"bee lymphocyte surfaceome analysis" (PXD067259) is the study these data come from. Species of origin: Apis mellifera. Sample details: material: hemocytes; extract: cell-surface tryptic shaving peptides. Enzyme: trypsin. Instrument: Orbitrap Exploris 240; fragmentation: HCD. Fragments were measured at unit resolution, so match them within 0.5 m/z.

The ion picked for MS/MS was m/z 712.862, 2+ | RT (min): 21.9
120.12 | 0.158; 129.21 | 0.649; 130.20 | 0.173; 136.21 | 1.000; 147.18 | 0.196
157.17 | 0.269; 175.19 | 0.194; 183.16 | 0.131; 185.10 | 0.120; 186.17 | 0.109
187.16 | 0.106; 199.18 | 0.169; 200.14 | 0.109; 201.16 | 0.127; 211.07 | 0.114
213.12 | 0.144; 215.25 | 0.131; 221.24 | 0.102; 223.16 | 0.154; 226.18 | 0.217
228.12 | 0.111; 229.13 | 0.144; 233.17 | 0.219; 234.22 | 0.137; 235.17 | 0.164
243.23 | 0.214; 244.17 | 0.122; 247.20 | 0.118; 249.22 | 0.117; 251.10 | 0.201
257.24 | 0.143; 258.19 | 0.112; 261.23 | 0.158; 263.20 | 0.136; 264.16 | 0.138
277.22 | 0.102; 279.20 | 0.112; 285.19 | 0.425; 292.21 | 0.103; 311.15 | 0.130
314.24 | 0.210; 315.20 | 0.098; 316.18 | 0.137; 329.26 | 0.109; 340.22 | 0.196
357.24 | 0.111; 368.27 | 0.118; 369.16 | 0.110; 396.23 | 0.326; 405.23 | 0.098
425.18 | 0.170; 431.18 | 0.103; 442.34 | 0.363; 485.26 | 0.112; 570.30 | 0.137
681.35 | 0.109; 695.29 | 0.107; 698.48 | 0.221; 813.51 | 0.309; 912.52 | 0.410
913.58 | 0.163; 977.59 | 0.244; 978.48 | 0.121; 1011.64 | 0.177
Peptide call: YSYVVDQQPIGR - 99%
Modifications: none; Chemical formula: C64H97N17O20; Explained intensity: 28%; Protein match: G protein-coupled receptor kinase (410632, A0A7M7TF42); Location: 53-64; Taxon: Apis mellifera
Fragment annotation:
y1: 175.19
y4: 442.34
y5: 570.30
y6: 698.48
y7: 813.51
y8: 912.52
y9: 1011.64
b2: 251.10
y1-H2O: 157.17
b2-H2O: 233.17
b3-H2O: 396.23
a2: 223.16
a4: 485.26
y8+i: 913.58